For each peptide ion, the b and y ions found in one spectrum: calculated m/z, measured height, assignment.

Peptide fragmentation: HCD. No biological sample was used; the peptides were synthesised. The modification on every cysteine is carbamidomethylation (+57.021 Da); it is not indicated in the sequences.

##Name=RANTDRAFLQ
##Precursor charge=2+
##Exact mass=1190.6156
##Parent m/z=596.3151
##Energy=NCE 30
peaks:
147.076 [66] "y1"
260.160 [14] "y2"
342.188 [6] "b3"
357.686 [38] "b6++"
393.204 [16] "b7++"
443.236 [6] "b4"
466.738 [28] "b8++"
523.281 [45] "b9++"
558.263 [96] "b5"
634.367 [100] "y5"
964.485 [13] "y8"
1035.522 [28] "y9"

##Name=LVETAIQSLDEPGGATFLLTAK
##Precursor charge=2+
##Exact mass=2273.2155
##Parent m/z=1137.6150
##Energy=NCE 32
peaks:
147.113 [7] "y1"
213.160 [27] "b2"
218.150 [10] "y2"
319.198 [28] "y3"
342.202 [16] "b3"
432.282 [23] "y4"
443.250 [14] "b4"
514.287 [52] "b5"
538.311 [3] "y11++"
545.366 [19] "y5"
627.371 [20] "b6"
692.434 [13] "y6"
755.430 [7] "b7"
793.482 [14] "y7"
842.462 [6] "b8"
864.519 [6] "y8"
921.540 [5] "y9"
955.546 [1] "b9"
978.562 [7] "y10"
1075.615 [100] "y11"
1199.615 [3] "b11"
1204.657 [22] "y12"
1319.684 [31] "y13"
1432.768 [15] "y14"
1519.800 [29] "y15"
1647.859 [12] "y16"
1760.943 [6] "y17"
1831.980 [1] "y18"

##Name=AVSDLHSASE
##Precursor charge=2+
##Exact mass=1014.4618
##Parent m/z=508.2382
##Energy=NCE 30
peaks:
148.060 [13] "y1"
171.113 [43] "b2"
235.092 [16] "y2"
258.145 [3] "b3"
423.185 [2] "y8++"
472.720 [2] "y9++"
530.221 [12] "y5"
623.315 [2] "b6"
643.305 [14] "y6"
710.347 [3] "b7"
758.332 [8] "y7"
781.384 [6] "b8"
845.364 [100] "y8"
868.416 [3] "b9"
944.432 [2] "y9"

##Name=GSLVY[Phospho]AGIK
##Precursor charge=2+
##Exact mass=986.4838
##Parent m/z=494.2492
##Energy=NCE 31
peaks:
145.061 [7] "b2"
147.113 [13] "y1"
258.145 [12] "b3"
260.197 [9] "y2"
317.218 [10] "y3"
357.213 [2] "b4"
365.680 [7] "y6++"
388.255 [17] "y4"
422.222 [21] "y7++"
631.285 [94] "y5"
730.354 [100] "y6"
843.438 [17] "y7"

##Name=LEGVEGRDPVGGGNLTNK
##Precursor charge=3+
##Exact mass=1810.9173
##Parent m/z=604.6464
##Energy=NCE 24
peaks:
243.134 [29] "b2"
261.156 [1] "y2"
300.155 [6] "b3"
362.203 [1] "y3"
380.701 [1] "y8++"
399.224 [4] "b4"
428.712 [2] "b8++"
477.238 [4] "b9++"
478.762 [3] "y10++"
526.772 [6] "b10++"
528.266 [1] "b5"
642.836 [13] "y13++"
703.373 [3] "y7"
707.358 [34] "y14++"
756.892 [6] "y15++"
760.395 [20] "y8"
776.392 [2] "b16++"
785.403 [100] "y16++"
849.924 [15] "y17++"
856.416 [2] "b8"
953.469 [1] "b9"
956.516 [2] "y10"

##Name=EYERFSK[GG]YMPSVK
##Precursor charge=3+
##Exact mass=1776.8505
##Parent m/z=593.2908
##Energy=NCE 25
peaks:
147.113 [16] "y1"
215.637 [1] "y4++"
246.181 [7] "y2"
281.157 [2] "y5++"
293.113 [5] "b2"
333.213 [5] "y3"
362.689 [3] "y6++"
430.266 [95] "y4"
483.758 [14] "y7++"
527.273 [9] "y8++"
527.751 [7] "b7++"
561.307 [45] "y5"
578.257 [5] "b4"
609.283 [3] "b8++"
674.803 [3] "b9++"
678.858 [24] "y10++"
724.370 [100] "y6"
743.380 [72] "y11++"
812.357 [11] "b6"
824.911 [16] "y12++"
966.508 [7] "y7"
1053.540 [3] "y8"
1054.495 [2] "b7"

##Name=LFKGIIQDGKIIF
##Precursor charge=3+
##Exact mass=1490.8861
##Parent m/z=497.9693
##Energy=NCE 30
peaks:
166.086 [99] "y1"
261.160 [20] "b2"
279.170 [16] "y2"
446.276 [29] "b4"
550.827 [28] "b10++"
552.327 [8] "y10++"
559.360 [100] "b5"
577.371 [18] "y5"
607.369 [39] "b11++"
616.374 [27] "y11++"
663.911 [9] "b12++"
672.444 [54] "b6"
689.908 [23] "y12++"
692.398 [40] "y6"
820.456 [16] "y7"
1100.646 [9] "b10"

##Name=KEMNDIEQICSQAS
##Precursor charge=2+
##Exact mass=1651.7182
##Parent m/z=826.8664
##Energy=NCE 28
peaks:
177.087 [10] "y2"
305.146 [16] "y3"
392.178 [12] "y4"
494.724 [11] "b8++"
551.266 [19] "b9++"
552.208 [38] "y5"
618.255 [28] "b5"
631.281 [8] "b10++"
665.292 [13] "y6"
674.797 [9] "b11++"
731.339 [37] "b6"
774.345 [41] "b13++"
860.382 [42] "b7"
988.440 [81] "b8"
1101.525 [100] "b9"
1261.555 [21] "b10"

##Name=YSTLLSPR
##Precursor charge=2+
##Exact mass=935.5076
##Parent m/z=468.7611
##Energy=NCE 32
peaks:
175.119 [8] "y1"
251.103 [16] "b2"
272.172 [11] "y2"
293.190 [4] "y5++"
352.150 [4] "b3"
359.204 [50] "y3"
472.288 [100] "y4"
585.372 [49] "y5"
686.420 [69] "y6"
773.452 [48] "y7"

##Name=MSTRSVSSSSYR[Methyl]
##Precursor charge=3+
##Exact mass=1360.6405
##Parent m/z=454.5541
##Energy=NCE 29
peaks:
189.135 [4] "y1"
219.080 [2] "b2"
352.198 [4] "y2"
439.230 [10] "y3"
521.767 [2] "y9++"
526.262 [14] "y4"
563.261 [5] "b5"
572.291 [22] "y10++"
613.294 [13] "y5"
615.807 [100] "y11++"
662.329 [5] "b6"
700.326 [12] "y6"
749.361 [3] "b7"
836.393 [1] "b8"
886.427 [2] "y8"

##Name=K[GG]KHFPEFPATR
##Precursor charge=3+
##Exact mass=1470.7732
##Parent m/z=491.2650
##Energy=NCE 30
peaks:
175.119 [6] "y1"
222.632 [27] "y4++"
254.653 [2] "b3++"
276.167 [2] "y2"
296.166 [6] "y5++"
328.187 [5] "b4++"
347.204 [10] "y3"
371.240 [7] "b2"
376.714 [4] "b5++"
409.214 [38] "y7++"
441.235 [19] "b6++"
444.257 [100] "y4"
482.748 [5] "y8++"
508.299 [10] "b3"
514.769 [13] "b7++"
551.277 [4] "y9++"
563.296 [1] "b8++"
591.325 [39] "y5"
615.325 [2] "y10++"
655.367 [21] "b4"
720.367 [17] "y6"
817.420 [32] "y7"
881.463 [4] "b6"
964.489 [2] "y8"
1028.531 [3] "b7"

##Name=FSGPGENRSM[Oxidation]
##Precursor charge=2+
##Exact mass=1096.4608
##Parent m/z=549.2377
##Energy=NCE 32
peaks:
166.053 [13] "y1"
235.108 [11] "b2"
253.085 [5] "y2"
403.677 [100] "y7++"
409.186 [6] "y3"
432.187 [40] "y8++"
475.703 [5] "y9++"
523.229 [31] "y4"
652.272 [17] "y5"
709.293 [66] "y6"
806.346 [24] "y7"
863.368 [36] "y8"
950.400 [21] "y9"

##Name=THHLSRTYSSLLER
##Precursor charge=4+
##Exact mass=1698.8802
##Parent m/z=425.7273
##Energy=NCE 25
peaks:
175.119 [12] "y1"
209.126 [10] "y3++"
239.114 [17] "b2"
265.668 [4] "y4++"
304.162 [43] "y2"
361.849 [4] "b9+++"
376.173 [7] "b3"
390.860 [2] "b10+++"
417.246 [100] "y3"
484.756 [4] "y8++"
487.932 [3] "y12+++"
489.257 [2] "b4"
498.754 [9] "b8++"
530.330 [13] "y4"
533.618 [3] "y13+++"
542.270 [21] "b9++"
585.786 [56] "b10++"
606.323 [2] "y10++"
617.362 [3] "y5"
642.328 [8] "b11++"